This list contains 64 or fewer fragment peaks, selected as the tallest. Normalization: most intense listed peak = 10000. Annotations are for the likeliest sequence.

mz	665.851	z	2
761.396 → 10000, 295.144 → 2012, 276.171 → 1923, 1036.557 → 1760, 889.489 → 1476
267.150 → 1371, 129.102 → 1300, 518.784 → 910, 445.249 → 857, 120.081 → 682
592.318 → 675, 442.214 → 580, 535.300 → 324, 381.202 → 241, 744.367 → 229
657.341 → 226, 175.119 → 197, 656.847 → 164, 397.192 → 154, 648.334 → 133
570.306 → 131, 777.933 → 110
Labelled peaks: 120.081 immonium F; 175.119 y1; 267.150 a2; 276.171 FK internal; 295.144 b2; 381.202 y6(2+); 442.214 b3; 445.249 y7(2+); 518.784 y8(2+); 535.300 y4; 570.306 b4; 592.318 y9(2+); 656.847 prec-18(2+); 657.341 prec-17(2+); 744.367 y6-17; 761.396 y6; 889.489 y7; 1036.557 y8
Proposed sequence: FFFKPEFVNR (99%)
Mods: none | Formula: C67H91N15O14 | Matched intensity: 93% | Cleavages seen: 6 of 9 | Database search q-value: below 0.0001

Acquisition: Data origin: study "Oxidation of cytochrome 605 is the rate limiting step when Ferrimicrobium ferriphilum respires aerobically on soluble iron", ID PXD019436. This one is from Ferrimicrobium acidiphilum DSM 19497. Sample conditions: strain: DSM 19497; material: cells. Digestion protease: trypsin. Measured on Orbitrap Fusion (HCD).